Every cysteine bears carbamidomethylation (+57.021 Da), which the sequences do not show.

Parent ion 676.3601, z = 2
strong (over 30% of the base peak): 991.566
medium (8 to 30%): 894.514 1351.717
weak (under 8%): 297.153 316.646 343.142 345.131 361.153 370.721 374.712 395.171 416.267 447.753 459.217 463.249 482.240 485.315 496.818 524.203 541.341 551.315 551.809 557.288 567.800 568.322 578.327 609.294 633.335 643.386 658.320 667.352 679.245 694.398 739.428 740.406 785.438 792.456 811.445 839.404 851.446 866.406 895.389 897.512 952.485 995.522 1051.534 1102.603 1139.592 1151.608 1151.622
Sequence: MTQPPGPLNGLAR (0.85)
PTMs: none; Molecular formula: C58H98N18O17S; Monoisotopic mass: 1350.7078 Da; Share of listed intensity explained: 67%; Cleavages seen: 5 of 12; From protein: EcsC family protein (CCNA_01786, A0A0H3CAB3)
Peak labels: 416.267 (y4); 643.386 (y6); 370.721 (y7(2+)); 894.514 (y9); 991.566 (y10); 361.153 (b3); 1102.603 (y11-17); 551.809 (y11-17(2+)); 343.142 (b3-18); 667.352 (precursor-18(2+)); 1351.717 (precursor)

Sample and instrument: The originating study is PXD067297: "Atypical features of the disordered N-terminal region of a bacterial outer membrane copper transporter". The specimen is from Caulobacter vibrioides NA1000. Peptides were generated by digestion with trypsin. Acquisition was done on timsTOF Pro.